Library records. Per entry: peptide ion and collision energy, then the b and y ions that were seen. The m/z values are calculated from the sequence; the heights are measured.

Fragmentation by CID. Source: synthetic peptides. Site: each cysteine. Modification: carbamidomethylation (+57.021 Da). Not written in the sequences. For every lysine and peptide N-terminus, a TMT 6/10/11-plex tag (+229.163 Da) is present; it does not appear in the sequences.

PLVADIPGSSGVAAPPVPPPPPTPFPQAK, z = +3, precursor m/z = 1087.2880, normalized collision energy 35
376.276|2 [y(1)]
606.353|6 [y(9)²⁺]
654.879|11 [y(10)²⁺]
672.424|2 [y(4)]
703.406|5 [y(11)²⁺]
725.440|1 [b(5)]
751.932|100 [y(12)²⁺]
838.524|7 [b(6)]
898.519|79 [y(15)²⁺]
916.545|3 [y(6)]
934.038|3 [y(16)²⁺]
935.576|1 [b(7)]
969.556|1 [y(17)²⁺]
992.598|1 [b(8)]
1047.601|2 [y(19)²⁺]
1114.646|2 [y(8)]
1211.699|2 [y(9)]
1308.751|2 [y(10)]
1322.752|1 [b(12)]
1393.789|3 [b(13)]
1405.804|1 [y(11)]
1464.826|34 [b(14)]
1467.321|6 [y(28)²⁺]
1502.857|20 [y(12)]
1758.000|18 [b(17)]

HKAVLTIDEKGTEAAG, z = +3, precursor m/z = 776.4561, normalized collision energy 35
362.747|10 [b(2)²⁺]
367.229|5 [b(1)]
398.266|15 [b(3)²⁺]
431.745|3 [y(7)²⁺]
448.204|59 [y(5)]
504.342|44 [b(5)²⁺]
505.225|5 [y(6)]
554.866|26 [b(6)²⁺]
610.322|5 [y(10)²⁺]
611.408|26 [b(7)²⁺]
660.846|51 [y(11)²⁺]
668.921|100 [b(8)²⁺]
717.388|8 [y(12)²⁺]
724.487|15 [b(2)]
733.443|31 [b(9)²⁺]
766.922|21 [y(13)²⁺]
795.524|3 [b(3)]
862.483|15 [y(7)]
894.593|5 [b(4)]
912.072|33 [b(10)²⁺]
940.582|8 [b(11)²⁺]
981.070|15 [y(15)²⁺]
991.526|36 [y(8)]
1007.677|5 [b(5)]
1055.627|10 [b(13)²⁺]
1091.146|8 [b(14)²⁺]
1106.553|23 [y(9)]
1108.724|3 [b(6)]
1219.637|8 [y(10)]
1221.808|3 [b(7)]
1320.684|10 [y(11)]
1336.835|3 [b(8)]
1433.769|8 [y(12)]

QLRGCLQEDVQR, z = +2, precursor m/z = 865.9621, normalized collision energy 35
303.178|3 [y(2)]
358.229|6 [b(1)]
402.246|76 [y(3)]
471.313|5 [b(2)]
517.273|21 [y(4)]
543.308|2 [b(7)²⁺]
607.829|8 [b(8)²⁺]
627.414|10 [b(3)]
630.809|4 [y(10)²⁺]
646.315|5 [y(5)]
665.343|31 [b(9)²⁺]
684.435|2 [b(4)]
687.351|2 [y(11)²⁺]
714.877|5 [b(10)²⁺]
774.374|5 [y(6)]
778.906|16 [b(11)²⁺]
844.466|58 [b(5)]
887.458|6 [y(7)]
957.550|3 [b(6)]
1047.489|1 [y(8)]
1085.609|4 [b(7)]
1104.510|18 [y(9)]
1214.651|17 [b(8)]
1329.678|100 [b(9)]
1373.695|2 [y(11)]
1428.747|6 [b(10)]
1556.805|20 [b(11)]

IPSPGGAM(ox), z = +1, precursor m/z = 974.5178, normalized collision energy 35
343.254|12 [b(1)]
448.186|53 [y(5)]
527.339|21 [b(3)]
535.218|2 [y(6)]
632.271|100 [y(7)]
681.413|4 [b(5)]
738.435|5 [b(6)]
809.472|30 [b(7)]

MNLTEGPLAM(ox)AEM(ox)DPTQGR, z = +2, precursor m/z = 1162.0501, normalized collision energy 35
475.254|8 [b(2)]
558.299|100 [y(5)]
588.338|8 [b(3)]
689.385|8 [b(4)]
818.428|32 [b(5)]
820.362|4 [y(7)]
875.449|12 [b(6)]
1020.441|4 [y(9)]
1085.586|16 [b(8)]
1303.659|4 [b(10)]
1503.739|4 [b(12)]
1505.672|12 [y(14)]
1765.801|24 [b(14)]

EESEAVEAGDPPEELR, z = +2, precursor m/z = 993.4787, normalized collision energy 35
488.255|1 [b(2)]
704.330|2 [b(4)]
740.394|100 [y(6)]
775.367|3 [b(5)]
874.436|5 [b(6)]
983.479|1 [y(9)]
1003.478|5 [b(7)]
1074.515|4 [b(8)]
1246.564|95 [b(10)]
1282.627|1 [y(12)]

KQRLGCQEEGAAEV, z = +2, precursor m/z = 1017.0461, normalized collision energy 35
587.428|8 [b(1)]
665.395|7 [b(7)²⁺]
715.487|12 [b(2)]
729.916|28 [b(8)²⁺]
794.438|57 [b(9)²⁺]
822.948|25 [b(10)²⁺]
832.368|2 [y(8)]
858.467|46 [b(11)²⁺]
871.588|10 [b(3)]
893.985|47 [b(12)²⁺]
958.507|100 [b(13)²⁺]
984.672|13 [b(4)]
1041.693|2 [b(5)]
1318.606|3 [y(12)]
1329.783|2 [b(7)]
1446.664|3 [y(13)]
1458.825|2 [b(8)]
1587.868|1 [b(9)]

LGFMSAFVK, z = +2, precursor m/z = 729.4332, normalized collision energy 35
343.254|26 [b(1)]
376.276|100 [y(1)]
400.276|17 [b(2)]
456.265|4 [y(6)²⁺]
475.344|28 [y(2)]
547.344|40 [b(3)]
622.413|31 [y(3)]
678.385|36 [b(4)]
693.450|27 [y(4)]
765.417|21 [b(5)]
780.482|44 [y(5)]
836.454|24 [b(6)]
911.522|39 [y(6)]
983.522|33 [b(7)]
1058.591|18 [y(7)]
1082.591|39 [b(8)]
1115.612|60 [y(8)]

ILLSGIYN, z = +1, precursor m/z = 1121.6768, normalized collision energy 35
343.254|6 [b(1)]
456.338|18 [b(2)]
569.422|26 [b(3)]
656.454|20 [b(4)]
713.476|45 [b(5)]
779.430|11 [y(7)]
826.560|100 [b(6)]
989.623|88 [b(7)]

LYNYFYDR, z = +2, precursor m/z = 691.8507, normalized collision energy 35
290.146|3 [y(2)]
343.254|20 [b(1)]
453.209|3 [y(3)]
506.318|12 [b(2)]
520.727|2 [y(7)²⁺]
600.278|5 [y(4)]
620.361|21 [b(3)]
763.341|8 [y(5)]
783.424|29 [b(4)]
877.384|13 [y(6)]
930.492|39 [b(5)]
1040.447|45 [y(7)]
1093.556|19 [b(6)]
1208.583|100 [b(7)]